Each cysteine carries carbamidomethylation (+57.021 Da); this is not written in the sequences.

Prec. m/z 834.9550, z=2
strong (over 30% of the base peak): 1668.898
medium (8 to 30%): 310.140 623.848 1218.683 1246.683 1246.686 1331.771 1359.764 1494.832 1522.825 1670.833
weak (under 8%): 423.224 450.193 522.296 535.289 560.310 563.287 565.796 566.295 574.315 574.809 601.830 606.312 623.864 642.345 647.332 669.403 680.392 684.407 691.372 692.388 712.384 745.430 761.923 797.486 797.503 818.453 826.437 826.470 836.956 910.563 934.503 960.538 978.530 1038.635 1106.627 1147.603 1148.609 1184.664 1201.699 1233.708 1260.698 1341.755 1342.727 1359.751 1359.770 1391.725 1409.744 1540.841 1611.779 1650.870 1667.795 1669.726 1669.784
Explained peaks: 1668.898 [precursor] | 1522.825 [b13] | 1359.764 [b12] | 1218.683 [a11] | 1246.683 [b11] | 1494.832 [a13] | 1331.771 [a12] | 623.848 [b11++] | 310.140 [y2] | 423.224 [y3] | 1201.699 [y10-H2O] | 535.289 [a5] | 761.923 [b13++] | 680.392 [b12++] | 563.287 [b5] | 826.437 [precursor-NH3++] | 450.193 [b4] | 1342.727 [b12-NH3] | 1341.755 [b12-H2O] | 1148.609 [b10 iso1] | 522.296 [y4] | 978.530 [y8] | 1147.603 [b10] | 574.315 [b10++] | 691.372 [b6] | 1106.627 [y9] | 566.295 [b10-NH3++ iso1] | 934.503 [b8] | 565.796 [b10-NH3++]
Call: TGYQLKKDNVVIYQ
Assignment confidence: near certain, 99%
Modifications: none | Chemical formula: C76H121N19O23 | Monoisotopic mass: 1667.8883 Da | Precursor mass error: +4.3 ppm | Intensity explained: 69% | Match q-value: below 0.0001 | Protein match: Uncharacterized protein (D1632_12990, A0A3M7L968) | Position in protein: 115-128 | Taxon: Chryseobacterium nematophagum | Order not fixed by the main ion series: T1-Q4, K7-D8, N9-V10

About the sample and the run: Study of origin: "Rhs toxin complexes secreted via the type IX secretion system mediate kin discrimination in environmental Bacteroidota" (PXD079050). Sample: Chryseobacterium nematophagum. The study asks how Rhs toxin complexes (RtnA, RtnB, RtnC) of Chryseobacterium nematophagum are secreted and whether secretion depends on the type IX secretion system. Culture supernatant proteins (secretomes) from wild type and a T9SS mutant were compared by label-free proteomics, three replicates each. Sample conditions: material: culture supernatant (secreted proteins); time: overnight culture; extract: TCA precipitation. Cleaved with trypsin. For these measurements the instrument was timsTOF HT.